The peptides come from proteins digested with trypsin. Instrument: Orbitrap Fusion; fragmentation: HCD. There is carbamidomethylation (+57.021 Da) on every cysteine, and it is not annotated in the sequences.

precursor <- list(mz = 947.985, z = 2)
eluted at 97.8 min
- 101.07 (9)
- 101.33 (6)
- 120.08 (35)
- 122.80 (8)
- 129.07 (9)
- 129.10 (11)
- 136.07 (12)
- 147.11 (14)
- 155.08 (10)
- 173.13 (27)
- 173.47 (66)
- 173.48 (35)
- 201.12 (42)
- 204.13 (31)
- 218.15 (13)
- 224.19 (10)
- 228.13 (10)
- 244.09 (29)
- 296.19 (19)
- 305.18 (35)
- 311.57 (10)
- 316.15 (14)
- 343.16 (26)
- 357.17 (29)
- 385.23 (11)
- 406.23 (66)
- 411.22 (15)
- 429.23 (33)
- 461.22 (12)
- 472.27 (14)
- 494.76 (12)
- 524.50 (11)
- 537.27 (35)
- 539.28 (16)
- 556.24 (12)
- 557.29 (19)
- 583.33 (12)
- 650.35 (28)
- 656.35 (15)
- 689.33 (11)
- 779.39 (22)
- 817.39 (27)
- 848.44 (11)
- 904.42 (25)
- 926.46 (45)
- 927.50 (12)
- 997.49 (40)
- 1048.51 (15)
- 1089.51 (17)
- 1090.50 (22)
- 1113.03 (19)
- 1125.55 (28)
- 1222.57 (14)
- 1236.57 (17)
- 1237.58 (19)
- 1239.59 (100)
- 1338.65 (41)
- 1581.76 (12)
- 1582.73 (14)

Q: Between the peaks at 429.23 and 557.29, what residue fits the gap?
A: Gap of 128.06 observed, consistent with residue mass 128.06 for glutamine (Q).

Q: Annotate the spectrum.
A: 101.07 is Q immonium; 120.08 is F immonium; 129.10 is y1-H2O; 147.11 is y1; 173.13 is a2; 201.12 is b2; 204.13 is y2; 228.13 is internal-QV; 244.09 is internal-DQ; 296.19 is b3-H2O; 305.18 is y3; 316.15 is internal-SLD; 343.16 is internal-DQV; 357.17 is internal-LDQ; 406.23 is y4; 411.22 is b4-H2O; 429.23 is b4; 537.27 is y5; 539.28 is b5-H2O; 557.29 is b5; 650.35 is y6; 656.35 is b6; 779.39 is y7; 926.46 is y8; 997.49 is y9; 1125.55 is y10; 1222.57 is y11-NH3; 1239.59 is y11; 1338.65 is y12; 1581.76 is y14

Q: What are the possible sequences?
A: LSLDQVNQAFELMTTGK - 99%

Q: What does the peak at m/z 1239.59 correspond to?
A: The m/z 1239.59 peak is y11, meaning the last 11 residues (NQAFELMTTGK), charge 1+.